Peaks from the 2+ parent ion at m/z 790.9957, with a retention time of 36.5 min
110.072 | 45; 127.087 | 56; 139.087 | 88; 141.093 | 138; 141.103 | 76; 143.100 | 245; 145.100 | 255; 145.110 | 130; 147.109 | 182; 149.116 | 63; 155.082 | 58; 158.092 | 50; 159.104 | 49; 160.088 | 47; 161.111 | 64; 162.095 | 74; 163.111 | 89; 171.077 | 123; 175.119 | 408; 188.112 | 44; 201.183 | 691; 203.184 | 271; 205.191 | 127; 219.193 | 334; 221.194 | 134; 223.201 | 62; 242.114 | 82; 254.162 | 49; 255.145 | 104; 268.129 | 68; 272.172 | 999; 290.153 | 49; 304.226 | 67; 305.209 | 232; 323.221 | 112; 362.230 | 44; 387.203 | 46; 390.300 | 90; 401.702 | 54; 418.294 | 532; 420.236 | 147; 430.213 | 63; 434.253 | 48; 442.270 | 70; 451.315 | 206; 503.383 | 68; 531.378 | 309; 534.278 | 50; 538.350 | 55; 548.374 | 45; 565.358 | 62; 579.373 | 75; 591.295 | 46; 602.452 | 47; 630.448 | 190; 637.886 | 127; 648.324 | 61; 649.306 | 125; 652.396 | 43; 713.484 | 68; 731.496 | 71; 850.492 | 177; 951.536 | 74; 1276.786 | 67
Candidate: [+304.2054]-LLVTPTSGGK[+304.2054]
P(correct): 99%
Modified residues: an iTRAQ 8-plex tag on the N-terminus and an iTRAQ 8-plex tag on K10 | Molecular formula: C57[13C]14H125N17[15N]2O20 | Calculated mass: 1579.9759 Da | Error: +0.6 ppm | Share of listed intensity explained: 25% | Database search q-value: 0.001 | Protein: Collagen alpha-1(XIV) chain (COL14A1, Q05707) | Position in protein: 62-71 | Protein's organism: Homo sapiens | Order not shown by the fragments: P5-T6
Marked peaks: y1 at 451.315, y3 at 565.358, y4 at 652.396, y6 at 850.492, y7 at 951.536, b1 at 418.294, b2 at 531.378, b3 at 630.448, b4 at 731.496, b4-H2O at 713.484, a1 at 390.300, a2 at 503.383, a3 at 602.452, intact tag at 305.209

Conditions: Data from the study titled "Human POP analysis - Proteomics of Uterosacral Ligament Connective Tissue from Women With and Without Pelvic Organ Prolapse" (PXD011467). The sample under study is from Homo sapiens. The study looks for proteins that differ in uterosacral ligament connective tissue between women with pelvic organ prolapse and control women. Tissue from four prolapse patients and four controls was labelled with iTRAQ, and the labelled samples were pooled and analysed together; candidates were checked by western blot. The sample: material: uterosacral ligament connective tissue. Digestion enzyme: trypsin. Measured on Q Exactive.